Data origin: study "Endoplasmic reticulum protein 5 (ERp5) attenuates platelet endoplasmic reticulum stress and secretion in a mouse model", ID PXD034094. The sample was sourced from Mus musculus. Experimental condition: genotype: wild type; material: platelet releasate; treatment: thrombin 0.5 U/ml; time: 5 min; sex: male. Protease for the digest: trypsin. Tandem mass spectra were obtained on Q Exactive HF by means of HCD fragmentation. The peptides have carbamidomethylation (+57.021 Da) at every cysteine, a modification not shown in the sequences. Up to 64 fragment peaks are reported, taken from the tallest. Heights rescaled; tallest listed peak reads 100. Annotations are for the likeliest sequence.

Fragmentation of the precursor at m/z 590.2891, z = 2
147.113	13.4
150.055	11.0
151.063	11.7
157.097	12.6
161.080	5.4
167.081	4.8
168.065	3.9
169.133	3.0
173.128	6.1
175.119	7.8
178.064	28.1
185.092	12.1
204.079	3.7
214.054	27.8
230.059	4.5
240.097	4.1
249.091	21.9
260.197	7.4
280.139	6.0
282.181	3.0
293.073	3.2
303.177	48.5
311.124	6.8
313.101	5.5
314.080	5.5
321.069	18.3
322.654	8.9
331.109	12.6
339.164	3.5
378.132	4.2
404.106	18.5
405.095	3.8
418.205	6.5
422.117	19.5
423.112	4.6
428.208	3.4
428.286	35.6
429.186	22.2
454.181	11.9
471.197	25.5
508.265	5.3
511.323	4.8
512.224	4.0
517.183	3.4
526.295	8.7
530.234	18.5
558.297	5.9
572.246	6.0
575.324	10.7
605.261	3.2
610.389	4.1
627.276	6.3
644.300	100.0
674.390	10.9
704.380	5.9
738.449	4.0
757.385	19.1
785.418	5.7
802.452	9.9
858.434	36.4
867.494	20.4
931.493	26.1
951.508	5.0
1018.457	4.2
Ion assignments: 147.113 y1 | 185.092 b2-CH4SO | 249.091 b2 | 260.197 y2 | 378.132 b3 | 428.286 y4 | 511.323 y5-CH4SO | 558.297 y5-NH3 | 575.324 y5 | 605.261 b5 | 610.389 y6-CH4SO | 674.390 y6 | 738.449 y7-CH4SO | 785.418 y7-NH3 | 802.452 y7 | 867.494 y8-CH4SO | 931.493 y8
Top hit: TM(+15.99)EQVM(+15.99)PALK
How sure: 99%
Precursor mass error: -3.3 ppm
Intensity explained: 25%
Cleavages seen: 7 of 9
Protein: Apolipoprotein B-100 (Apob, E9Q414)
Position in protein: 498-507
Neutral mass: 1178.564 Da
Further peaks fit a co-eluting peptide: CCTLPEDQR, charge 2, m/z 589.75; its peaks: 175.119 y1 | 303.177 y2 | 321.069 b2 | 418.205 y3 | 422.117 b3 | 644.300 y5 | 757.385 y6 | 858.434 y7 | 1018.457 y8